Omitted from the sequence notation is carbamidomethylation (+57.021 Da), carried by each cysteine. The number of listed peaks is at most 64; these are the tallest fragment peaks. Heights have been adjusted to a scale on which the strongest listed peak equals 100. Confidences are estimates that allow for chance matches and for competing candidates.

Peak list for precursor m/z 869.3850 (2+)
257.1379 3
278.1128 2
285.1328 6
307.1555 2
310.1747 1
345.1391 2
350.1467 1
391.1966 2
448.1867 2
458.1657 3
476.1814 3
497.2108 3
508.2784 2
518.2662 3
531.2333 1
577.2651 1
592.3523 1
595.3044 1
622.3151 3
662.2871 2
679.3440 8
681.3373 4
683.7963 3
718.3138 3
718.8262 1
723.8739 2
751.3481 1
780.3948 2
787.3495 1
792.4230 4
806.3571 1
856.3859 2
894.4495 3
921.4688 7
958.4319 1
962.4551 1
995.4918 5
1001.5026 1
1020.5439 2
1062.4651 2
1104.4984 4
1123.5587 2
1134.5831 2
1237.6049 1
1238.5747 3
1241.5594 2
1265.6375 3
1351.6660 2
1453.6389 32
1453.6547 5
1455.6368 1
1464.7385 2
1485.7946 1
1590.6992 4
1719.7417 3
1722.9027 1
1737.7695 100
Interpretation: FHPDHFTCTFCLR [0.99]
Mods: only the fixed ones
Molecular formula: C78H108N22O20S2
Precursor error: +0.2 ppm
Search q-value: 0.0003
Protein: Transforming growth factor beta-1-induced transcript 1 protein (TGFB1I1, O43294)
Taxon: Homo sapiens
Precursor neutral mass: 1736.755 Da
Order not shown by the fragments: P3-D4, F6-T7, C8-T9, F10-R13
Annotated peaks:
a(2) 257.1379
b(2) 285.1328
internal-HPD 350.1467
b(4) 497.2108
y(4) 595.3044
y(11)-H2O++ 718.3138
y(6) 856.3859
y(8) 1104.4984
y(9) 1241.5594
y(11) 1453.6389
y(12) 1590.6992
p 1737.7695

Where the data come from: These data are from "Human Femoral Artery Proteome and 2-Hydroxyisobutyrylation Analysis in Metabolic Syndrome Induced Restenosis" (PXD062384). Taxon: Homo sapiens. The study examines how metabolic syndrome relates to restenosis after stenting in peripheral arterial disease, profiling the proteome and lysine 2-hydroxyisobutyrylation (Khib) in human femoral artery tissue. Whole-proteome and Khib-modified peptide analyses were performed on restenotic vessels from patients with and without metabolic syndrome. Proteins were cut into peptides with trypsin. Measurements were performed with timsTOF Pro as the instrument. Fragment peaks have been charge-reduced to 1+ wherever their charge could be determined.